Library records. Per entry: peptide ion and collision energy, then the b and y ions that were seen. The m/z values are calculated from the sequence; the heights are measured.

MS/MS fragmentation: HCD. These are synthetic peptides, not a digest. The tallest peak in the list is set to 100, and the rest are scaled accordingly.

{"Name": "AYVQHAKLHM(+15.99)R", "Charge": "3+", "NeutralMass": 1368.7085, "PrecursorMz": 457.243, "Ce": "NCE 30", "masses": [175.119, 230.110, 235.108, 322.154, 334.176, 350.700, 386.218, 454.748, 459.213, 518.777, 568.311, 572.297, 599.294, 649.843, 700.392, 771.429, 908.488], "heights": [6, 2, 41, 2, 5, 2, 8, 55, 14, 22, 100, 14, 2, 25, 16, 14, 10], "ion": ["y1", "y3(2+)", "b2", "y2", "b3", "y5(2+)", "y6(2+)", "y7(2+)", "y3", "y8(2+)", "y9(2+)", "y4", "b5", "y10(2+)", "y5", "y6", "y7"]}

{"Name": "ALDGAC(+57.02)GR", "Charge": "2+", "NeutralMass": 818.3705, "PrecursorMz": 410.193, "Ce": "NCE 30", "masses": [175.119, 185.128, 300.155, 392.171, 463.208, 520.230, 635.257, 748.341], "heights": [8, 16, 2, 9, 3, 44, 100, 2], "ion": ["y1", "b2", "b3", "y3", "y4", "y5", "y6", "y7"]}

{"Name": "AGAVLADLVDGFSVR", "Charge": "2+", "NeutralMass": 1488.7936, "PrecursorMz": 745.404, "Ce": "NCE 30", "masses": [129.066, 175.119, 200.103, 274.187, 299.171, 361.219, 412.255, 483.293, 508.288, 565.309, 596.322, 598.320, 645.856, 680.336, 711.404, 779.405, 810.472, 892.489, 925.499, 1007.516, 1078.553, 1191.637, 1290.705], "heights": [6, 10, 74, 4, 85, 18, 43, 18, 4, 46, 3, 15, 2, 47, 10, 49, 3, 29, 1, 68, 100, 67, 4], "ion": ["b2", "y1", "b3", "y2", "b4", "y3", "b5", "b6", "y4", "y5", "y11(2+)", "b7", "y12(2+)", "y6", "b8", "y7", "b9", "y8", "b10", "y9", "y10", "y11", "y12"]}

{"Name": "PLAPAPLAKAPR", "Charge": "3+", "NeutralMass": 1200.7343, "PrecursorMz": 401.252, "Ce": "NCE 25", "masses": [211.144, 236.156, 271.674, 272.172, 282.181, 343.209, 376.742, 379.234, 412.261, 450.271, 460.787, 471.304, 496.306, 542.341, 552.848, 655.425, 660.408, 752.478, 823.515, 920.568], "heights": [32, 2, 3, 4, 17, 10, 66, 3, 11, 22, 84, 13, 100, 19, 20, 5, 2, 17, 5, 3], "ion": ["b2", "y4(2+)", "y5(2+)", "y2", "b3", "y3", "y7(2+)", "b4", "y8(2+)", "b5", "y9(2+)", "y4", "y10(2+)", "y5", "y11(2+)", "y6", "b7", "y7", "y8", "y9"]}

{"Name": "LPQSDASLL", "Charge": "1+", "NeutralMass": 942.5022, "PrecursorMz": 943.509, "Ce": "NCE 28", "masses": [211.144, 339.203, 426.235, 541.262, 612.299, 699.331, 733.373, 812.415, 830.425], "heights": [13, 26, 29, 63, 83, 91, 10, 100, 74], "ion": ["b2", "b3", "b4", "b5", "b6", "b7", "y7", "b8", "y8"]}

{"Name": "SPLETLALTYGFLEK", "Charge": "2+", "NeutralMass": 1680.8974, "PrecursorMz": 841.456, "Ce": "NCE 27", "masses": [147.113, 185.092, 276.155, 298.176, 389.239, 427.219, 528.266, 536.308, 593.329, 641.350, 712.388, 749.414, 756.393, 797.940, 825.472, 857.440, 926.519, 970.524, 1041.562, 1089.583, 1146.604, 1154.646, 1255.693, 1293.672, 1384.736, 1497.820], "heights": [6, 25, 11, 30, 12, 45, 26, 11, 25, 19, 22, 1, 27, 11, 11, 55, 4, 64, 100, 1, 3, 45, 67, 1, 37, 16], "ion": ["y1", "b2", "y2", "b3", "y3", "b4", "b5", "y4", "y5", "b6", "b7", "y13(2+)", "y6", "y14(2+)", "b8", "y7", "b9", "y8", "y9", "b10", "b11", "y10", "y11", "b12", "y12", "y13"]}

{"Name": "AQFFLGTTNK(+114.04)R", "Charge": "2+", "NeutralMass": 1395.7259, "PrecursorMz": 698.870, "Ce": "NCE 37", "masses": [175.119, 200.103, 347.171, 417.257, 531.300, 632.347, 733.395, 765.393, 790.417, 903.501, 1050.569, 1197.637], "heights": [43, 81, 27, 5, 5, 11, 17, 13, 100, 54, 34, 31], "ion": ["y1", "b2", "b3", "y2", "y3", "y4", "y5", "b7", "y6", "y7", "y8", "y9"]}

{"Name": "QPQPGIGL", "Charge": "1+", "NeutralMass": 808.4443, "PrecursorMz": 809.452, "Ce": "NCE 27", "masses": [189.123, 226.119, 302.207, 354.177, 359.229, 456.282, 508.251, 584.340, 621.336, 678.357, 681.393], "heights": [1, 8, 2, 24, 2, 100, 1, 14, 7, 4, 4], "ion": ["y2", "b2", "y3", "b3", "y4", "y5", "b5", "y6", "b6", "b7", "y7"]}

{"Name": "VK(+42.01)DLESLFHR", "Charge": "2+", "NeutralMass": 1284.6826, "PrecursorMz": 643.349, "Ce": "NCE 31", "masses": [175.119, 270.181, 312.178, 385.208, 451.248, 459.246, 498.292, 508.762, 572.330, 593.814, 627.335, 659.362, 788.405, 901.489, 1016.516, 1111.578, 1186.621], "heights": [13, 32, 11, 28, 1, 14, 4, 2, 7, 34, 2, 31, 30, 29, 100, 1, 7], "ion": ["y1", "b2", "y2", "b3", "y7(2+)", "y3", "b4", "y8(2+)", "y4", "y9(2+)", "b5", "y5", "y6", "y7", "y8", "b9", "y9"]}

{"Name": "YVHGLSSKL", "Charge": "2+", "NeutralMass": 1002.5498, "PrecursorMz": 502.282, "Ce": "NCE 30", "masses": [132.102, 260.197, 263.139, 347.229, 371.216, 400.198, 420.751, 434.261, 436.735, 457.219, 547.345, 570.303, 604.366, 657.336, 741.425, 744.367, 840.494, 872.462], "heights": [8, 8, 8, 2, 100, 24, 8, 5, 9, 5, 3, 10, 26, 7, 36, 9, 2, 4], "ion": ["y1", "y2", "b2", "y3", "y7(2+)", "b3", "y8(2+)", "y4", "b8(2+)", "b4", "y5", "b5", "y6", "b6", "y7", "b7", "y8", "b8"]}

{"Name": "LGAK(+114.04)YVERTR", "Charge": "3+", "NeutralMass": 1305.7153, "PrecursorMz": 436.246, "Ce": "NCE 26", "masses": [171.113, 412.225, 533.294, 568.812, 597.323], "heights": [4, 5, 7, 29, 100], "ion": ["b2", "y6(2+)", "y7(2+)", "y8(2+)", "y9(2+)"]}

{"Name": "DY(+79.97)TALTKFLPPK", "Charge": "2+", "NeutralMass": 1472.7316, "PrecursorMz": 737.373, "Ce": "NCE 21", "masses": [147.113, 244.166, 341.218, 359.064, 454.302, 460.112, 531.149, 558.345, 601.371, 644.233, 679.860, 729.466, 745.280, 830.513, 943.598, 1014.635, 1020.444, 1133.528, 1230.581], "heights": [1, 7, 100, 3, 8, 6, 8, 8, 5, 9, 14, 7, 6, 16, 6, 3, 7, 77, 3], "ion": ["y1", "y2", "y3", "b2", "y4", "b3", "b4", "y10(2+)", "y5", "b5", "y11(2+)", "y6", "b6", "y7", "y8", "y9", "b8", "b9", "b10"]}

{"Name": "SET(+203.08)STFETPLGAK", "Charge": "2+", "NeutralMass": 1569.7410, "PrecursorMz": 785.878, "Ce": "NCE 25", "masses": [147.113, 217.082, 275.171, 482.261, 485.308, 586.356, 715.398, 862.467, 963.515, 1050.547], "heights": [5, 70, 20, 5, 92, 70, 81, 100, 63, 77], "ion": ["y1", "b2", "y3", "y9(2+)", "y5", "y6", "y7", "y8", "y9", "y10"]}

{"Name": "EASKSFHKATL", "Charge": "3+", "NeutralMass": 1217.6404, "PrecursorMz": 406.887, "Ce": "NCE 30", "masses": [132.102, 201.087, 233.150, 285.174, 304.187, 358.708, 402.224, 432.282, 458.238, 466.272, 493.756, 509.788, 544.280, 545.306, 569.341, 716.409, 803.441], "heights": [100, 6, 29, 22, 2, 4, 18, 40, 5, 14, 12, 45, 46, 24, 31, 6, 19], "ion": ["y1", "b2", "y2", "y5(2+)", "y3", "y6(2+)", "y7(2+)", "y4", "b8(2+)", "y8(2+)", "b9(2+)", "y9(2+)", "b10(2+)", "y10(2+)", "y5", "y6", "y7"]}